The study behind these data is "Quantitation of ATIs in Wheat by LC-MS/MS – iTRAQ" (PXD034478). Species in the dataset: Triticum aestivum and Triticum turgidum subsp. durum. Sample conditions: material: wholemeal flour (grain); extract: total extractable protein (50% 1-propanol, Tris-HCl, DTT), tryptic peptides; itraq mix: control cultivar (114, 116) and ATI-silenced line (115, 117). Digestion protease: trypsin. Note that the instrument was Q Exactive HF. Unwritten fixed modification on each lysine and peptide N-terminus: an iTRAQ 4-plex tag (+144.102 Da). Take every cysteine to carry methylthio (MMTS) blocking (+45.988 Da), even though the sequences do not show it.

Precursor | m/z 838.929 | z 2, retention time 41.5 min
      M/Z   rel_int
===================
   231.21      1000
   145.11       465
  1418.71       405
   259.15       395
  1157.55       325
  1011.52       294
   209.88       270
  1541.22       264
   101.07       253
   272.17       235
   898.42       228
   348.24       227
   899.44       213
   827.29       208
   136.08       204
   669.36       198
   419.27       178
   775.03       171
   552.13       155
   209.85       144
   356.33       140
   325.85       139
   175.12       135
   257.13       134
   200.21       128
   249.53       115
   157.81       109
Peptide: NPFYIGGDSYAGK
Conf.: 50%
Alternative assignments: NPFYLGGDSYAGK, 50%
The sequence fits with Ile and with Leu.
Marked peaks, assuming the first:
y2: 348.24
y3: 419.27
y5: 669.36
y8: 898.42
y9: 1011.52
y12: 1418.71
b1: 259.15
y10-NH3: 1157.55
Imm-Y: 136.08
whole tag: 145.11